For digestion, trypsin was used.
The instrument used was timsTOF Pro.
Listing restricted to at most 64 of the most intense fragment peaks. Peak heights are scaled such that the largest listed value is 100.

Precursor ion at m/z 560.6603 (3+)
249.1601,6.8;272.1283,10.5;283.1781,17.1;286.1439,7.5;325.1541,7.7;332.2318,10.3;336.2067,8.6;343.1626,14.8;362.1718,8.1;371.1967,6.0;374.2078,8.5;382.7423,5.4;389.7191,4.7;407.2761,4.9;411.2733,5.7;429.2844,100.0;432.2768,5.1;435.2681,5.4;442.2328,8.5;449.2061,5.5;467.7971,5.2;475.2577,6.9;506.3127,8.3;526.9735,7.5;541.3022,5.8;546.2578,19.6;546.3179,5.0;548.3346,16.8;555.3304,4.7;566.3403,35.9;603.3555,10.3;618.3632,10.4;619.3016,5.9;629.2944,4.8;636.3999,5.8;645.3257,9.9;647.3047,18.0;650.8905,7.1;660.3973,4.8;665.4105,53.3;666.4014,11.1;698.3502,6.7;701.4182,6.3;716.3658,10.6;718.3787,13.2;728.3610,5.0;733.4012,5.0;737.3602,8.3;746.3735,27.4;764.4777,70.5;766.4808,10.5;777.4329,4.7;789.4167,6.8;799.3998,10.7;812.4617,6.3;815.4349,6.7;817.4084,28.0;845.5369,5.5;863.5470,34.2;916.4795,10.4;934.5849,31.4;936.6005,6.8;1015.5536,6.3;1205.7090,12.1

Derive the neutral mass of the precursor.
1678.959 Da, the result of (m/z minus 1.00728) times 3.

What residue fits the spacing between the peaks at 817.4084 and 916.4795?
A difference of 99.0711 is observed; it matches valine (V), residue mass 99.0684.

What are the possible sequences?
TPYLGDVAVVVHPGKK
Estimated confidence: 99%
Other possibilities: n/a

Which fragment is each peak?
332.23 [y(3)], 429.28 [y(4)], 566.34 [y(5)], 665.41 [y(6)], 764.48 [y(7)], 382.74 [y(7) 2+], 863.55 [y(8)], 432.28 [y(8) 2+], 934.58 [y(9)], 467.80 [y(9) 2+], 1205.71 [y(12)], 603.36 [y(12) 2+], 526.97 [y(15) 3+], 362.17 [b(3)], 475.26 [b(4)], 647.30 [b(6)], 746.37 [b(7)], 817.41 [b(8)], 916.48 [b(9)], 1015.55 [b(10)], 411.27 [y(4)-H2O], 650.89 [y(13)-H2O 2+], 629.29 [b(6)-H2O], 728.36 [b(7)-H2O], 799.40 [b(8)-H2O], 718.38 [a(7)], 789.42 [a(8)], 283.18 [internal-PGK], 336.21 [internal-VVH], 343.16 [internal-GDVA], 374.21 [internal-PYL], 449.21 [internal-YLGD], 546.26 [internal-PYLGD], 645.33 [internal-PYLGDV]